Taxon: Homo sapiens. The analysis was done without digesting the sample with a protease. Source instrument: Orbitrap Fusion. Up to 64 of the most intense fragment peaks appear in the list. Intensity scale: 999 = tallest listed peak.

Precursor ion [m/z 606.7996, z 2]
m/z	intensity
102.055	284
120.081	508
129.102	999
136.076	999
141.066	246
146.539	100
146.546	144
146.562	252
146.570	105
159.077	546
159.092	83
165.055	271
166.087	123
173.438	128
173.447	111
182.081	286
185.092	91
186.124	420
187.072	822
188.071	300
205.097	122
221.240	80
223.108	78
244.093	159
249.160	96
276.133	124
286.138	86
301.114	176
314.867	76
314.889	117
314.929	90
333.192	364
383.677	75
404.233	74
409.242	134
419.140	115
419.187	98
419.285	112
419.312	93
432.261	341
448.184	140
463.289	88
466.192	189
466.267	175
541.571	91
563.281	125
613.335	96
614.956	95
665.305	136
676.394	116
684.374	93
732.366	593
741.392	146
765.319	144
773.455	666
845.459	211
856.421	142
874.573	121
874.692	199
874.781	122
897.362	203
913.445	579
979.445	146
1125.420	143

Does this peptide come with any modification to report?
The answer is no.

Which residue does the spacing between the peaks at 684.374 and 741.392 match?
The match is glycine (G): gap 57.018, residue mass 57.021.

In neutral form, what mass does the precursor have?
Evaluating 2 × (m/z − 1.00728) gives 1211.585 Da.

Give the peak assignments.
182.081 = y1; 409.242 = y3; 466.267 = y4; 613.335 = y5; 684.374 = y6; 741.392 = y7; 856.421 = y8; 913.445 = y9; 187.072 = b2; 159.077 = a2; 244.093 = int. DGA; 276.133 = int. GAF; 286.138 = int. LGD; 301.114 = int. GDGA; 333.192 = int. FGK; 432.261 = int. FGKV; 102.055 = Imm-E; 120.081 = Imm-F; 136.076 = Imm-Y

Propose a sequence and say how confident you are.
GELGDGAFGKVY (near certain, 99%)

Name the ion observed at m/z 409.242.
The peak at m/z 409.242 is the ion y3, which here means the last 3 residues (KVY), charge 1+.

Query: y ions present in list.
y1, y3, y4, y5, y6, y7, y8 and y9.

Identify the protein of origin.
Serine/threonine-protein kinase 10 (STK10, O94804), residues 40 to 51 (not unique: other genes encoding it, 1).

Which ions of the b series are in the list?
b2.